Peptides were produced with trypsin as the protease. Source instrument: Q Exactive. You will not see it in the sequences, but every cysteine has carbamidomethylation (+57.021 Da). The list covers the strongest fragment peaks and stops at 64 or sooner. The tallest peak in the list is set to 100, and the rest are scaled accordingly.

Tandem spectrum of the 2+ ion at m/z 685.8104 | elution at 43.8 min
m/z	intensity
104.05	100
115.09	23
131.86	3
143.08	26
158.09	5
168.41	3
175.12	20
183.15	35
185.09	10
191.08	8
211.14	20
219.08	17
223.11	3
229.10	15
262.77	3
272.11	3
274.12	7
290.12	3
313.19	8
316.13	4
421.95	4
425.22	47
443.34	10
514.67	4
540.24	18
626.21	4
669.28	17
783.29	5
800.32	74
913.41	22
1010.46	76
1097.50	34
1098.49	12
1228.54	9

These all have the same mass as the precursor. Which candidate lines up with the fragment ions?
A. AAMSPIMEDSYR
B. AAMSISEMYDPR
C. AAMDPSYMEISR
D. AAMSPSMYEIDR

The answer is A.

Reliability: 0.99
Annotated peaks: 175.12 -> y1, 425.22 -> y3, 540.24 -> y4, 669.28 -> y5, 800.32 -> y6, 913.41 -> y7, 1010.46 -> y8, 1097.50 -> y9, 1228.54 -> y10, 143.08 -> b2, 274.12 -> b3, 158.09 -> y1-NH3, 783.29 -> y6-NH3, 115.09 -> a2, 183.15 -> int. PI-CO, 185.09 -> int. SP, 191.08 -> int. MS-CO, 211.14 -> int. PI, 219.08 -> int. MS, 272.11 -> int. AMS-H2O, 290.12 -> int. AMS, 316.13 -> int. MSP, 104.05 -> Imm-M